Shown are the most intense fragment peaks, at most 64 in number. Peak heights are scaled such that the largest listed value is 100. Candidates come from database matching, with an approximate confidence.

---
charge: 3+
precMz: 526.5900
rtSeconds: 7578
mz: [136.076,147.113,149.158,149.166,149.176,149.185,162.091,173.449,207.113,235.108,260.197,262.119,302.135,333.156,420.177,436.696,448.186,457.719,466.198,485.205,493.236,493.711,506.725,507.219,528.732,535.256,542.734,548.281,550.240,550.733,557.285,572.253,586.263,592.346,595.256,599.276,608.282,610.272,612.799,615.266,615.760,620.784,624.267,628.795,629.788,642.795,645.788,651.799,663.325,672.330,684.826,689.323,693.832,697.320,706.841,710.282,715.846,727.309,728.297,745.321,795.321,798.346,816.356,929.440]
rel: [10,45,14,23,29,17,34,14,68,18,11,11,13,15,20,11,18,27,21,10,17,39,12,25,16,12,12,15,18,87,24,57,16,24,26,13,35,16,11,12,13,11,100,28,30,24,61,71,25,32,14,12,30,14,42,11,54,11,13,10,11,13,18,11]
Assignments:
y1 +K	147.113
y2 +L	260.197
y5 +FNA	592.346
y6 +D[Cation:Ca]	745.321
y7 +A	816.356
y8 +L	929.440
y10 2+ +AL	557.285
y12 2+ +TE	672.330
y13 2+ +S	715.846
b2 +FS	235.108
y6-H2O	727.309
y6-NH3	728.297
y7-H2O	798.346
y10-H2O 2+	548.281
y11-H2O 2+	612.799
y12-H2O 2+	663.325
y13-H2O 2+	706.841
a2	207.113
internal-TEA	302.135
internal-FNA	333.156
Candidate: FSTEALLADFNALK and a calcium ion in place of two protons (+37.947 Da), position not fixed by the fragments, 90%

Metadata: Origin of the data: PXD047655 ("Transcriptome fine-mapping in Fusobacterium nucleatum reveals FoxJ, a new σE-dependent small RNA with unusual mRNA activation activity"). Species of origin: Fusobacterium nucleatum subsp. nucleatum ATCC 23726. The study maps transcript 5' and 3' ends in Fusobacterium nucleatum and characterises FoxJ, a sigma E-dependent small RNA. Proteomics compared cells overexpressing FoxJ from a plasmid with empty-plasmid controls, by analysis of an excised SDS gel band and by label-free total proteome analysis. The sample: strain: ATCC 23726; material: cells; genome: NZ_CP028109.1. The sample was digested using trypsin. Fragment spectra were generated by HCD and measured on Orbitrap Fusion.